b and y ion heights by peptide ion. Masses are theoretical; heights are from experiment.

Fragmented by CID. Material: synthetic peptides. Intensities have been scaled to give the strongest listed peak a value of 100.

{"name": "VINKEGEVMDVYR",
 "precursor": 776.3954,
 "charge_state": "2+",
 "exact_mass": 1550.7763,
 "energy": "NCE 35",
 "mz": [321.1845, 327.2027, 338.1823, 437.2507, 455.2976, 456.2182, 549.2502, 552.2776, 558.2737, 584.3402, 613.2977, 641.3617, 670.3192, 683.3181, 726.8612, 782.3865, 869.4727, 911.4291, 968.4506, 1000.5132, 1097.4932, 1115.5402, 1214.6085, 1225.5881, 1339.6311, 1377.6719],
 "intensity": [1, 5, 6, 27, 8, 2, 2, 12, 4, 24, 23, 3, 74, 25, 14, 18, 8, 12, 100, 4, 86, 17, 4, 12, 12, 3],
 "ann": ["b6^2", "b3", "y2", "y3", "b4", "y7^2", "y9^2", "y4", "b10^2", "b5", "y10^2", "b6", "y11^2", "y5", "y12^2", "y6", "b8", "y7", "y8", "b9", "y9", "b10", "b11", "y10", "y11", "b12"]}

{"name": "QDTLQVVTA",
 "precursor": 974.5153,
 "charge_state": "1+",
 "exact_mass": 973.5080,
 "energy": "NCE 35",
 "mz": [458.2245, 517.2980, 586.2831, 630.3821, 685.3515, 784.4199, 885.4677],
 "intensity": [6, 7, 12, 3, 36, 100, 65],
 "ann": ["b4", "y5", "b5", "y6", "b6", "b7", "b8"]}

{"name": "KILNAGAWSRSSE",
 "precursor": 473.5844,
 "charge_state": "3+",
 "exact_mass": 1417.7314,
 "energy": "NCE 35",
 "mz": [148.0604, 235.0925, 242.1863, 270.6788, 283.1324, 299.1896, 322.1245, 334.7081, 355.2704, 376.1721, 411.6907, 427.7478, 440.2014, 478.2256, 532.7414, 540.3504, 549.3143, 565.2576, 589.2834, 592.8304, 597.3719, 636.3464, 645.8255, 668.4090, 751.3369, 822.3741, 854.4883],
 "intensity": [12, 4, 6, 4, 6, 16, 4, 32, 6, 100, 12, 40, 4, 18, 4, 8, 14, 80, 4, 16, 32, 76, 8, 60, 42, 4, 4],
 "ann": ["y1", "y2", "b2", "b5^2", "y5^2", "b6^2", "y3", "b7^2", "b3", "y6^2", "y7^2", "b8^2", "y8^2", "y4", "y10^2", "b5", "b10^2", "y5", "y11^2", "b11^2", "b6", "b12^2", "y12^2", "b7", "y6", "y7", "b8"]}

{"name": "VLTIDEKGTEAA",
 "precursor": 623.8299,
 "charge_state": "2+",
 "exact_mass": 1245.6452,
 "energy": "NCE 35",
 "mz": [213.1598, 314.2074, 410.6878, 427.2915, 448.2038, 479.2662, 517.7537, 542.3184, 543.7875, 574.2957, 576.2988, 579.3060, 671.3610, 705.3414, 799.4560, 820.3683, 856.4775, 933.4524, 957.5251, 1034.5000, 1086.5677],
 "intensity": [9, 8, 3, 4, 3, 1, 12, 5, 23, 8, 4, 100, 3, 5, 4, 18, 1, 10, 4, 29, 14],
 "ann": ["b2", "b3", "y8^2", "b4", "y5", "b9^2", "y10^2", "b5", "b10^2", "y11^2", "y6", "b11^2", "b6", "y7", "b7", "y8", "b8", "y9", "b9", "y10", "b10"]}

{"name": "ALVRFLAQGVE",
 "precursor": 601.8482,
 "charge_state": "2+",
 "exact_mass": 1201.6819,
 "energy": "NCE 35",
 "mz": [304.1503, 432.2089, 440.2980, 450.2767, 478.7874, 503.2460, 528.3217, 566.3297, 587.3664, 700.4504, 763.3985, 771.4875, 899.5461, 956.5676, 1055.6360],
 "intensity": [2, 5, 2, 3, 32, 7, 100, 1, 1, 12, 1, 10, 12, 16, 6],
 "ann": ["y3", "y4", "b4", "b8^2", "b9^2", "y5", "b10^2", "y10^2", "b5", "b6", "y7", "b7", "b8", "b9", "b10"]}

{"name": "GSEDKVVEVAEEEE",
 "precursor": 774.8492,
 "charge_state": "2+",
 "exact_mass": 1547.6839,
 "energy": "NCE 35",
 "mz": [277.1030, 389.1303, 406.1456, 472.2402, 517.2253, 535.1882, 572.2800, 580.7877, 606.2253, 616.2937, 636.8013, 638.3011, 701.3226, 702.8224, 705.2938, 715.3621, 746.3385, 834.3364, 844.4047, 933.4047, 943.4731, 1014.5102, 1032.4731, 1143.5529, 1160.5681, 1272.5955, 1275.5951, 1401.6379],
 "intensity": [5, 3, 7, 1, 8, 12, 3, 2, 61, 14, 6, 2, 58, 23, 32, 53, 2, 37, 31, 10, 100, 44, 4, 23, 4, 15, 2, 2],
 "ann": ["y2", "b4", "y3", "b9^2", "b5", "y4", "b11^2", "y10^2", "y5", "b6", "b12^2", "y11^2", "b13^2", "y12^2", "y6", "b7", "y13^2", "y7", "b8", "y8", "b9", "b10", "y9", "b11", "y10", "b12", "y11", "b13"]}

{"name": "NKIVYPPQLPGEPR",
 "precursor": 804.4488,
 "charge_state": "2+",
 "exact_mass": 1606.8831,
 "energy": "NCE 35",
 "mz": [243.1452, 272.1717, 356.2292, 401.2143, 455.2976, 495.7720, 555.2885, 577.3036, 618.3610, 668.3726, 683.3799, 715.4138, 747.4274, 796.4312, 893.4839, 940.5251, 990.5367, 1053.6091, 1153.6000, 1252.6685, 1336.7260, 1365.7526],
 "intensity": [2, 4, 7, 1, 11, 4, 9, 2, 44, 3, 2, 4, 2, 22, 5, 2, 100, 7, 34, 25, 9, 11],
 "ann": ["b2", "y2", "b3", "y3", "b4", "y9^2", "y5", "y10^2", "b5", "y6", "y12^2", "b6", "y13^2", "y7", "y8", "b8", "y9", "b9", "y10", "y11", "b12", "y12"]}

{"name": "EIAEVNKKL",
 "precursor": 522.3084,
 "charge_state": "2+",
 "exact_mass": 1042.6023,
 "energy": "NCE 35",
 "mz": [243.1339, 260.1969, 388.2918, 392.7136, 401.2451, 443.2137, 456.7611, 457.7871, 502.3347, 542.2820, 601.4032, 656.3250, 730.4457, 784.4199, 801.4828, 914.5670],
 "intensity": [33, 33, 17, 8, 75, 42, 75, 67, 33, 17, 50, 8, 33, 42, 100, 17],
 "ann": ["b2", "y2", "y3", "b7^2", "y7^2", "b4", "b8^2", "y8^2", "y4", "b5", "y5", "b6", "y6", "b7", "y7", "y8"]}